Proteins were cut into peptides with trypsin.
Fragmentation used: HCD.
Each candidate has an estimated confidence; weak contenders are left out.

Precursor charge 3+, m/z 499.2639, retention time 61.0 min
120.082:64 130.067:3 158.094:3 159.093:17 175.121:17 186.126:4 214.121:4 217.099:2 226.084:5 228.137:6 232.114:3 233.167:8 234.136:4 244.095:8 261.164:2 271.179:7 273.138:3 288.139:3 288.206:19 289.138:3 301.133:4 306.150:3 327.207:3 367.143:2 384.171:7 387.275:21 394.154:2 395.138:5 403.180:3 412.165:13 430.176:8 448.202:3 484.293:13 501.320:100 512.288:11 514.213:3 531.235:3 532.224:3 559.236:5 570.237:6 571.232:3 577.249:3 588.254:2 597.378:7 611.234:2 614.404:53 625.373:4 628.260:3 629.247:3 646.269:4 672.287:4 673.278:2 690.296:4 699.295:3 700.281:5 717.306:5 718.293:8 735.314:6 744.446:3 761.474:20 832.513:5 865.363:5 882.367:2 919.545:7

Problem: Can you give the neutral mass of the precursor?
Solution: The calculation (m/z − 1.00728) × 3 returns 1494.770 Da.

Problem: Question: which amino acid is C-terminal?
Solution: Arginine [R].

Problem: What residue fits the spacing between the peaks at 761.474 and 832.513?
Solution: The separation is 71.039, consistent with alanine (A) at residue mass 71.037.

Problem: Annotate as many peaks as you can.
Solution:
175.121,y1 +R
288.206,y2 +L
387.275,y3 +V
501.320,y4 +N
614.404,y5 +L
761.474,y6 +F
832.513,y7 +A
919.545,y8 +S
244.095,b2 +EN
430.176,b3 +W
577.249,b4 +F
735.314,b6 +SA
158.094,y1-NH3
271.179,y2-NH3
484.293,y4-NH3
597.378,y5-NH3
744.446,y6-NH3
226.084,b2-H2O
412.165,b3-H2O
559.236,b4-H2O
646.269,b5-H2O
717.306,b6-H2O
718.293,b6-NH3
865.363,b7-NH3
186.126,internal NV-CO
214.121,internal NV
228.137,internal LN
233.167,internal FL-CO
261.164,internal FL
273.138,internal NW-CO
288.139,internal FSA-H2O
301.133,internal NW
306.150,internal FSA
327.207,internal LNV
448.202,internal NWF
120.082,immonium F
159.093,immonium W

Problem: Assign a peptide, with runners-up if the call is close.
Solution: ENWFSAFLNVLR [very high, 99%]

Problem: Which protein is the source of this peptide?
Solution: Interferon-induced helicase C domain-containing protein 1 (IFIH1, Q9BYX4), residues 175 to 186.